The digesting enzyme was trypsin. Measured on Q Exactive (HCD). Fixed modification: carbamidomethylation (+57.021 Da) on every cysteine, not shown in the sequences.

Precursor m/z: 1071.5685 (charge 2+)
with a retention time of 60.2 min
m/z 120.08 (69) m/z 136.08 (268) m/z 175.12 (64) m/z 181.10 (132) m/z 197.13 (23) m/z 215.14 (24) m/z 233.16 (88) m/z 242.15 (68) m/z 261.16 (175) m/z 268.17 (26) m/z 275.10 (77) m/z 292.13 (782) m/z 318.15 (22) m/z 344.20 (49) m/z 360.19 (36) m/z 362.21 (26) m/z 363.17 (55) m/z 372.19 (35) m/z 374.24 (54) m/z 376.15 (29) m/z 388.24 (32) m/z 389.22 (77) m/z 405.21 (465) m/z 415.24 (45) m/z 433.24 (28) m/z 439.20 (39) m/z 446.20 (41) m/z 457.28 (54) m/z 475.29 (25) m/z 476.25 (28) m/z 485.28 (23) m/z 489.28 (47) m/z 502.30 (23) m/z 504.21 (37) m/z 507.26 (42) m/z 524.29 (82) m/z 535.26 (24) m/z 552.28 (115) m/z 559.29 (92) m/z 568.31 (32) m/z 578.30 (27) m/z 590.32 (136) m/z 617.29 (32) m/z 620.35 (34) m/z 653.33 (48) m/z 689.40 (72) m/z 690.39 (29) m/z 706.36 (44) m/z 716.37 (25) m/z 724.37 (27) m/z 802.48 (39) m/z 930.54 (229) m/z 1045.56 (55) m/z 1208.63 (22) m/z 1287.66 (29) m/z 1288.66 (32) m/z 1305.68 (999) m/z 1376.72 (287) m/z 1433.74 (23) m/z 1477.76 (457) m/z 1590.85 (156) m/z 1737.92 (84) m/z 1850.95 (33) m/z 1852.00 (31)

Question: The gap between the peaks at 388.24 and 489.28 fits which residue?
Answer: The separation is 101.04, consistent with threonine (T) at residue mass 101.05.

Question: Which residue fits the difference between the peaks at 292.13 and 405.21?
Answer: Spacing 113.08 -> leucine or isoleucine (L/I), residue mass 113.08.

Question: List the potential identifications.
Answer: YQLFITAPYDQLVTTNVR
Assignment confidence: 99%

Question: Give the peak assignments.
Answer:
immonium F 120.08
immonium Y 136.08
y1 175.12
int(IT-H2O) 197.13
int(IT) 215.14
int(LF-CO) 233.16
int(QL) 242.15
int(LF) 261.16
b2-NH3 275.10
b2 292.13
int(FIT-H2O) 344.20
int(FIT) 362.21
int(LFI) 374.24
int(PYD) 376.15
y3 388.24
int(QLF) 389.22
b3 405.21
int(FITA) 433.24
int(LFIT) 475.29
y4 489.28
int(QLFI) 502.30
int(PYDQ) 504.21
a4 524.29
b4-NH3 535.26
b4 552.28
y5 590.32
int(PYDQL) 617.29
y11²⁺ 653.33
y6 689.40
y7 802.48
y8 930.54
y9 1045.56
y10 1208.63
y11-H2O 1287.66
y11-NH3 1288.66
y11 1305.68
y12 1376.72
y13 1477.76
y14 1590.85
y15 1737.92
b16-H2O 1850.95

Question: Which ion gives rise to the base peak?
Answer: m/z 1305.68 = y11; the last 11 residues (PYDQLVTTNVR), charge 1+.

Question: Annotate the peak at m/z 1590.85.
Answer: The peak at m/z 1590.85 is assigned to y14, which represents the last 14 residues (ITAPYDQLVTTNVR), charge 1+.